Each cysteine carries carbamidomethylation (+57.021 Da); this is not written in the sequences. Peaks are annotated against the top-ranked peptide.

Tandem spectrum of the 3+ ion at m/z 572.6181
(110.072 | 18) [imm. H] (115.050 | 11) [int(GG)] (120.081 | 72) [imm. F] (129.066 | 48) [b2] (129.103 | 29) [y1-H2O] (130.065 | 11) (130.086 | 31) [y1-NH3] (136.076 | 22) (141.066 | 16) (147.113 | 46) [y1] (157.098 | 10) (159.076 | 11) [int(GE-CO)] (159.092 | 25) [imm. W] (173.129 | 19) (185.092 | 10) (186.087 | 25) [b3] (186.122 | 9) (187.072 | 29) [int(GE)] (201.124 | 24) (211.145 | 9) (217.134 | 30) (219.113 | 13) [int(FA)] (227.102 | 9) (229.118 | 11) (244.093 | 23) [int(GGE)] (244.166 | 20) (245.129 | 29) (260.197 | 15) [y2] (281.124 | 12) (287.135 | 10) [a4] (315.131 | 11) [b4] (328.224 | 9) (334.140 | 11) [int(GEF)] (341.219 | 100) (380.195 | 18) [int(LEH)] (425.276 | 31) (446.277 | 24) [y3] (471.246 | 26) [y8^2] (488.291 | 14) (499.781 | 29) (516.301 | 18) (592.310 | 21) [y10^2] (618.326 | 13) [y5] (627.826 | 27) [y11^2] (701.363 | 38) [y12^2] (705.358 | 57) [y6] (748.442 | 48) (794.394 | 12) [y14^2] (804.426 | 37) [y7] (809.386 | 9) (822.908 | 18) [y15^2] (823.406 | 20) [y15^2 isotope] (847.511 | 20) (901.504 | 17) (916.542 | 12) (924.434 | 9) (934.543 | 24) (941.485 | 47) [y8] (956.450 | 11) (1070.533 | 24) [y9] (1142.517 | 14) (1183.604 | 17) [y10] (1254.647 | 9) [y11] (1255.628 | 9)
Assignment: AGGEFALEHVSGDWLK (0.99)
Modifications: none
Monoisotopic mass: 1714.8315 Da
Intensity explained: 58%
Bond coverage: 14 of 15
Source protein: Mitochondrial protein import protein MAS5 (YDJ1, P25491)
Organism: Saccharomyces cerevisiae
Neutral mass: 1714.832 Da
Termini: one end was not made by the enzyme
Residues whose order the peaks leave open: G12-D13

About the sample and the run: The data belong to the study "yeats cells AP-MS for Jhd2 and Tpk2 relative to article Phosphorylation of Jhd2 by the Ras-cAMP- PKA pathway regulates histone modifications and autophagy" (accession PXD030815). Sample organism: Saccharomyces cerevisiae. Sample conditions: material: affinity-purified protein complexes from cell lysate; medium: YPD rich medium; time: grown to OD600 1.0; extract: anti-FLAG or IgG bead affinity purification, on-bead trypsin digest. Digestion was done with trypsin. The measurements used Q Exactive HF as the mass spectrometer and HCD for fragmentation.